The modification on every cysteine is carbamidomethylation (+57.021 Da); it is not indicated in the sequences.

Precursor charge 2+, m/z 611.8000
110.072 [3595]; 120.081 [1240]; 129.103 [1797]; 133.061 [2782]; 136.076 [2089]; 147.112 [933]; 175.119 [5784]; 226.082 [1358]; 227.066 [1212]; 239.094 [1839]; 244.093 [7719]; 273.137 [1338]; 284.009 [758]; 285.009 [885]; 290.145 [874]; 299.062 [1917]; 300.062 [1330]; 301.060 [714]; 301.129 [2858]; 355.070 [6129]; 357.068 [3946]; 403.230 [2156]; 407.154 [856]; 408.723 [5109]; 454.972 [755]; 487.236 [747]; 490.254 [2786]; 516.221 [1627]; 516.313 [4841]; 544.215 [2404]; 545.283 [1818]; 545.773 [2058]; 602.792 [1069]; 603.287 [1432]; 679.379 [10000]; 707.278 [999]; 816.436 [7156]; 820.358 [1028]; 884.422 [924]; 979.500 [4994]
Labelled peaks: 175.119 is y_1 +R | 290.145 is y_2 +D | 403.230 is y_3 +L | 516.313 is y_4 +L | 679.379 is y_5 +Y | 816.436 is y_6 +H | 408.723 is y_6(2+) | 979.500 is y_7 +Y | 490.254 is y_7(2+) | 244.093 is b_2 +DQ | 407.154 is b_3 +Y | 544.215 is b_4 +H | 707.278 is b_5 +Y | 820.358 is b_6 +L | 545.283 is y_8-H2O(2+) | 545.773 is y_8-NH3(2+) | 226.082 is b_2-H2O | 227.066 is b_2-NH3 | 516.221 is a_4 | 602.792 is precursor-H2O(2+) | 603.287 is precursor-NH3(2+) | 273.137 is internal-YH-CO | 301.129 is internal-YH | 110.072 is Imm-H | 136.076 is Imm-Y
Leading candidate: DQYHYLLDR, very high
Formula: C55H79N15O17
Source protein: Plasma serine protease inhibitor (SERPINA5, P05154)
Protein positions: 240-248
Species: Homo sapiens
Order not shown by the fragments: D1-Q2

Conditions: The sample is from Homo sapiens. Fragmentation technique: HCD.